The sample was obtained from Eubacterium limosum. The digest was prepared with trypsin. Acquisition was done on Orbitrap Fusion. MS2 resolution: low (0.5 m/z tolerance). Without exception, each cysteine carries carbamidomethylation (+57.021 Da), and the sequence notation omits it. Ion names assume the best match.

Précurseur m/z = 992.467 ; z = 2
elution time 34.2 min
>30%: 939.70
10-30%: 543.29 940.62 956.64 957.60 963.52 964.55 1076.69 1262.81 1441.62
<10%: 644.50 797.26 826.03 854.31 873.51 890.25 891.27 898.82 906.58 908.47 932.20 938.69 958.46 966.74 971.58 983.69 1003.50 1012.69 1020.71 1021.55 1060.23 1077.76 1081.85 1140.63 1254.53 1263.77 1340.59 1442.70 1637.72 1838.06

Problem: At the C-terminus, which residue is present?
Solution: Lysine [K].

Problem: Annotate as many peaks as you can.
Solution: {"y5": 543.29, "y6": 644.50, "y8": 906.58, "y9": 963.52, "y10": 1076.69, "y11": 1262.81, "b7": 908.47, "b8": 1021.55, "b11": 1340.59, "b12": 1441.62, "b14": 1637.72, "b16": 1838.06, "b8-18": 1003.50, "p-18^2": 983.69, "y9 M+1": 964.55, "y10 M+1": 1077.76, "y11 M+1": 1263.77, "b12 M+1": 1442.70}

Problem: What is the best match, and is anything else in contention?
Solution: TTCCAQWLGDFTPVSIK, probability 0.99

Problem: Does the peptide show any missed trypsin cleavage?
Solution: No missed sites.